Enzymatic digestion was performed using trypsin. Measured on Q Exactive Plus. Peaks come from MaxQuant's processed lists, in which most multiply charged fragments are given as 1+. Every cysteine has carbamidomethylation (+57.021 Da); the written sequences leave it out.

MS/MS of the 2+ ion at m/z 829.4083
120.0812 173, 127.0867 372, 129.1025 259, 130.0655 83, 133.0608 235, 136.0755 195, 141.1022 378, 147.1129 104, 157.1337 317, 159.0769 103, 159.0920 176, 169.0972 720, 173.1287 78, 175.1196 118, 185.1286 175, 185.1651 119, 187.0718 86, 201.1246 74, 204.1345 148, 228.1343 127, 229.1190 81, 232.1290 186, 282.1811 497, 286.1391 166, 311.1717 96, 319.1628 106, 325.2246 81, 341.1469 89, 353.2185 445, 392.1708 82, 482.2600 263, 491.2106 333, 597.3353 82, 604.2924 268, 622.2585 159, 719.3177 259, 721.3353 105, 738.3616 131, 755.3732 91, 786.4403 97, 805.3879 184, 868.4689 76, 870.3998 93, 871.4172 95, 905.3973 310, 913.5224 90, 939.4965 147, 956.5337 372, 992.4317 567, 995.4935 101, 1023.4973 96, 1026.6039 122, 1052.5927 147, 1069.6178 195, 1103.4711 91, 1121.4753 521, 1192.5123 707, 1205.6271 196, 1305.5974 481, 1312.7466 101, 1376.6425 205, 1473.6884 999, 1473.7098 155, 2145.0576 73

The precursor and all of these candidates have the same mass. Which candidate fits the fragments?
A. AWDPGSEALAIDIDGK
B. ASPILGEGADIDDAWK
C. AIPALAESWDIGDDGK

Option C.

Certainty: confident, 99%
Ion assignments: 129.1025 y1-H2O, 141.1022 PA-CO internal, 147.1129 y1, 157.1337 a2, 159.0920 imm W, 169.0972 PA internal, 185.1286 b2, 201.1246 DI-CO internal, 204.1345 y2, 229.1190 DI internal, 282.1811 b3, 286.1391 DIG internal, 319.1628 y3, 325.2246 a4, 353.2185 b4, 482.2600 PALAE internal, 491.2106 y5, 604.2924 y6, 719.3177 y7, 905.3973 y8, 939.4965 b9, 992.4317 y9, 1103.4711 y10-H2O, 1121.4753 y10, 1192.5123 y11, 1305.5974 y12, 1376.6425 y13, 1473.6884 y14